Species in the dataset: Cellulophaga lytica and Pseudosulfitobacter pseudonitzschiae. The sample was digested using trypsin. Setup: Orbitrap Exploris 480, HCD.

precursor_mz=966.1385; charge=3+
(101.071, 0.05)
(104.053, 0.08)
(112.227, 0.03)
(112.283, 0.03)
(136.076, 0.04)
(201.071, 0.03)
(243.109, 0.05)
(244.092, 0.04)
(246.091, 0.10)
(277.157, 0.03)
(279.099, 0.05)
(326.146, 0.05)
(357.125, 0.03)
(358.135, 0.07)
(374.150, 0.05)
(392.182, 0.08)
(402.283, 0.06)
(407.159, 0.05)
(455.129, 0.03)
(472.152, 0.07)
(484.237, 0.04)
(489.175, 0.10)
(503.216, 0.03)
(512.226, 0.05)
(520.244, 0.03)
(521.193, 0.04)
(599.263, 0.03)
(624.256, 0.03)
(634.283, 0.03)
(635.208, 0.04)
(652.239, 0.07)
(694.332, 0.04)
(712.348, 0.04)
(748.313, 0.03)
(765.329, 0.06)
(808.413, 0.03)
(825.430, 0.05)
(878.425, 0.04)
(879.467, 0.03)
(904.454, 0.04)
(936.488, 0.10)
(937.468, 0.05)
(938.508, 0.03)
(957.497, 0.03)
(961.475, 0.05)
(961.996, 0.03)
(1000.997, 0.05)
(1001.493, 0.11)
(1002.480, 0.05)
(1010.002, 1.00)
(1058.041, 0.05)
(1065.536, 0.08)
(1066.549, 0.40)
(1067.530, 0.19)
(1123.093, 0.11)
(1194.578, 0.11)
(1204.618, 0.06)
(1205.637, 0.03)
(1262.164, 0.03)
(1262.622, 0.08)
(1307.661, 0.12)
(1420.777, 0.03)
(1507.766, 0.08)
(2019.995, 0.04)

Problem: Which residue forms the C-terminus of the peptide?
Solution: Lysine, written K.

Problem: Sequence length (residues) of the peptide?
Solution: Its length is 24 residues.

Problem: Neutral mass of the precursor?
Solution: 2895.394 Da, found by subtracting 1.00728 from the m/z and multiplying the difference by 3.

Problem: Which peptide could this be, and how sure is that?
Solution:
- MNQDYIIPNNWSIIEEGFNTDRVK [99%]

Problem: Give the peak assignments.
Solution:
402.283 y3
879.467 y7
936.488 y8
1065.536 y9
1194.578 y10
1307.661 y11
1507.766 y13
904.454 y15++
961.475 y16++
1010.002 y17++
1066.549 y18++
1123.093 y19++
1204.618 y20++
246.091 b2
374.150 b3
489.175 b4
652.239 b5
765.329 b6
1000.997 y17-H2O++
1001.493 y17-NH3++
357.125 b3-NH3
472.152 b4-NH3
635.208 b5-NH3
243.109 internal-NQ
244.092 internal-QD
277.157 internal-YI
279.099 internal-DY
326.146 internal-PNN
358.135 internal-NQD
392.182 internal-DYI
407.159 internal-QDY
512.226 internal-PNNW
520.244 internal-QDYI
101.071 imm Q
104.053 imm M
136.076 imm Y

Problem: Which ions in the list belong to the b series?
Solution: b2, b3, b4, b5 and b6.

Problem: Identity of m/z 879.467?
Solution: The m/z 879.467 peak is y7, meaning the last 7 residues (FNTDRVK), charge 1+.